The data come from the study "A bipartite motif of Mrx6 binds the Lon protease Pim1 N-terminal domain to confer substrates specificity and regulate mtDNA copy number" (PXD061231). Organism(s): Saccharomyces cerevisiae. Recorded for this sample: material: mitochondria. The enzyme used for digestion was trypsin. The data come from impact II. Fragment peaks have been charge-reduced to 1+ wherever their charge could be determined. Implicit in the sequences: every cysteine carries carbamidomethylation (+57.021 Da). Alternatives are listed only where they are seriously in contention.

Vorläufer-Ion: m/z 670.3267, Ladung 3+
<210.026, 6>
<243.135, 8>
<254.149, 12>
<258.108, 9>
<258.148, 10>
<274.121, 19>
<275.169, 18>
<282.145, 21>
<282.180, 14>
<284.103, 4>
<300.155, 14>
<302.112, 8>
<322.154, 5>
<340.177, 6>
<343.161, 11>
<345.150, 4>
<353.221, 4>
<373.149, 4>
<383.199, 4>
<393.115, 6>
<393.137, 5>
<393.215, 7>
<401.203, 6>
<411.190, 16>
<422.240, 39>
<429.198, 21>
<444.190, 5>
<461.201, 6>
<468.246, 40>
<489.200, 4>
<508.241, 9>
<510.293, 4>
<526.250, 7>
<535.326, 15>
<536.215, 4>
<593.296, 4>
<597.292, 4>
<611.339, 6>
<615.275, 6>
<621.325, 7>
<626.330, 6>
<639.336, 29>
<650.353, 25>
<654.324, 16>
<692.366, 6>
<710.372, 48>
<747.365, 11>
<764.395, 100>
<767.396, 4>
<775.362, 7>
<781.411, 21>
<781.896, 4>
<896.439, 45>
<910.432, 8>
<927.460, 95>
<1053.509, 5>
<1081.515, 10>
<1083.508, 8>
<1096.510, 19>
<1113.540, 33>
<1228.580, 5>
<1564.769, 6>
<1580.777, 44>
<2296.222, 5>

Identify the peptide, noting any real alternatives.
EGLEPLAADWYNDIFQK
Confidence: near certain

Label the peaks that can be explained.
243.135 = LE internal | 258.108 = AAD internal | 258.148 = y2-NH3 | 274.121 = DW-CO internal | 275.169 = y2 | 282.145 = b3-H2O | 282.180 = PLA internal | 300.155 = b3 | 302.112 = DW internal | 343.161 = NDI internal | 353.221 = PLAA internal | 373.149 = ADW internal | 401.203 = a4 | 411.190 = b4-H2O | 422.240 = y3 | 429.198 = b4 | 444.190 = AADW internal | 468.246 = PLAAD internal | 508.241 = b5-H2O | 526.250 = b5 | 535.326 = y4 | 536.215 = ADWY internal | 611.339 = a6 | 621.325 = b6-H2O | 639.336 = b6 | 650.353 = y5 | 654.324 = PLAADW internal | 692.366 = b7-H2O | 710.372 = b7 | 747.365 = y6-NH3 | 764.395 = y6 | 781.411 = b8 | 896.439 = b9 | 910.432 = y7-NH3 | 927.460 = y7 | 1096.510 = y8-NH3 | 1113.540 = y8 | 1580.777 = y13

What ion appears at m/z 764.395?
The annotation at m/z 764.395 is y6, which stands for the last 6 residues (NDIFQK), charge 1+.

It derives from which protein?
Lon protease homolog, mitochondrial (PIM1, P36775), residues 1089 to 1105.

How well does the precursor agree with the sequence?
Theory gives m/z 670.3265; the error is then +0.2 ppm.